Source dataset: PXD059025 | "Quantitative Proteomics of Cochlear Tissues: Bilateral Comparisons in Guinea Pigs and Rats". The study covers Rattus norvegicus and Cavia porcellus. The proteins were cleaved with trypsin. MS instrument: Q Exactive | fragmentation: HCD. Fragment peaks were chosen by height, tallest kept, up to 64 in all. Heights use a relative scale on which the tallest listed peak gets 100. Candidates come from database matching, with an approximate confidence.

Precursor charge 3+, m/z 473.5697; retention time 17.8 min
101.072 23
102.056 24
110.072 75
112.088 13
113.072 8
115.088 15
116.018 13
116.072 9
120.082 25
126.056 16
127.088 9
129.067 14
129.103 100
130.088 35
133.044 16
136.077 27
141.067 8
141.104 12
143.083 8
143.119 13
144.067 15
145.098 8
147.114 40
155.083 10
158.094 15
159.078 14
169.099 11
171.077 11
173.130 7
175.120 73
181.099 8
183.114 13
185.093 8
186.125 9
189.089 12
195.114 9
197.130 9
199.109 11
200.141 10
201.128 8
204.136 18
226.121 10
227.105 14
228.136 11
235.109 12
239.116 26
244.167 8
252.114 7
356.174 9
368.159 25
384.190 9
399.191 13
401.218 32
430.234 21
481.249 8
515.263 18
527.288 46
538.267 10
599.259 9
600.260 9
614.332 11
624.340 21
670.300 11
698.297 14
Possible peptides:
#1 THEIGC(cam)PPPPEGK [almost certain, 99%]
Molecular formula: C61H95N17O20S | Error: +15.0 ppm | Intensity explained: 44% | Backbone bonds with an ion: 10 of 12 | Measured neutral mass: 1417.687 Da | Residues the ladder does not order: T1-H2, P10-E11
Matched peaks:
129.10,y1-H2O
110.07,imm(H)
527.29,y5
147.11,y1
130.09,y1-NH3
239.12,b2
368.16,b3
102.06,imm(E)
430.23,y4
624.34,y6
204.14,y2
133.04,imm(C(cam))
698.30,b6
670.30,a6
538.27,b5
186.13,y2-H2O
481.25,b4